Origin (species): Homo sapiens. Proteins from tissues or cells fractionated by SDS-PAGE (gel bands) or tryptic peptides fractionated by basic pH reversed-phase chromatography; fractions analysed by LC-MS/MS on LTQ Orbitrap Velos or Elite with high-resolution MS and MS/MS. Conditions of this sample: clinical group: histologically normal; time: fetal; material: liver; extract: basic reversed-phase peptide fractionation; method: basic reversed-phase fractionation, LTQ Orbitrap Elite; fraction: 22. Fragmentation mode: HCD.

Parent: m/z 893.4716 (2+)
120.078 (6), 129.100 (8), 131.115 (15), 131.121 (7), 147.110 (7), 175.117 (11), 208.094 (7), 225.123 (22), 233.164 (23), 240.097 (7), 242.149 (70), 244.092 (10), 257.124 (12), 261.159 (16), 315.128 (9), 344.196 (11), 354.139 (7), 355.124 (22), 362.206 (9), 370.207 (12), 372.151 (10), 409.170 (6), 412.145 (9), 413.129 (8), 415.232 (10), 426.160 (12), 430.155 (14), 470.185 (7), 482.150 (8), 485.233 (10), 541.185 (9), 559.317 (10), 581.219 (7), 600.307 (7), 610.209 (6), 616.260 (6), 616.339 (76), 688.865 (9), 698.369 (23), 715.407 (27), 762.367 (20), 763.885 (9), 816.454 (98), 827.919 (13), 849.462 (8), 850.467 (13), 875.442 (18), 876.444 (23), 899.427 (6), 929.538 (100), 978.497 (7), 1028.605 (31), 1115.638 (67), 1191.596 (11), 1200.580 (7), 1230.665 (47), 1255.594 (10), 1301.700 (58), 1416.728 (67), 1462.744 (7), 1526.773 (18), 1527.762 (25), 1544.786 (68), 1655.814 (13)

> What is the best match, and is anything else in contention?
IQQDADSVITVGRGEVV, 99%

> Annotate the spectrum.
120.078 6 n/a
129.100 8 n/a
131.115 15 n/a
131.121 7 n/a
147.110 7 n/a
175.117 11 n/a
208.094 7 n/a
225.123 22 b2-NH3
233.164 23 n/a
240.097 7 n/a
242.149 70 b2
244.092 10 int(QD)
257.124 12 int(QQ)
261.159 16 n/a
315.128 9 int(QDA)
344.196 11 n/a
354.139 7 n/a
355.124 22 n/a
362.206 9 n/a
370.207 12 b3
372.151 10 int(QQD)
409.170 6 n/a
412.145 9 n/a
413.129 8 n/a
415.232 10 n/a
426.160 12 n/a
430.155 14 int(QDAD)
470.185 7 n/a
482.150 8 n/a
485.233 10 b4
541.185 9 n/a
559.317 10 y5
581.219 7 n/a
600.307 7 n/a
610.209 6 n/a
616.260 6 n/a
616.339 76 y6
688.865 9 n/a
698.369 23 n/a
715.407 27 y7
762.367 20 n/a
763.885 9 y15-H2O²⁺
816.454 98 y8
827.919 13 y16-H2O²⁺
849.462 8 n/a
850.467 13 n/a
875.442 18 n/a
876.444 23 n/a
899.427 6 n/a
929.538 100 y9
978.497 7 n/a
1028.605 31 y10
1115.638 67 y11
1191.596 11 n/a
1200.580 7 n/a
1230.665 47 y12
1255.594 10 n/a
1301.700 58 y13
1416.728 67 y14
1462.744 7 n/a
1526.773 18 y15-H2O
1527.762 25 y15-NH3
1544.786 68 y15
1655.814 13 y16-NH3

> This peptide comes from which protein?
Golgi resident protein GCP60 (ACBD3, Q9H3P7), residues 387 to 403.

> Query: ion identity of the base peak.
The peak at m/z 929.538 is the ion y9, which here means the last 9 residues (ITVGRGEVV), charge 1+.

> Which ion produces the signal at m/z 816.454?
That's y8 at m/z 816.454, in other words the last 8 residues (TVGRGEVV), charge 1+.

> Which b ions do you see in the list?
b2, b3 and b4.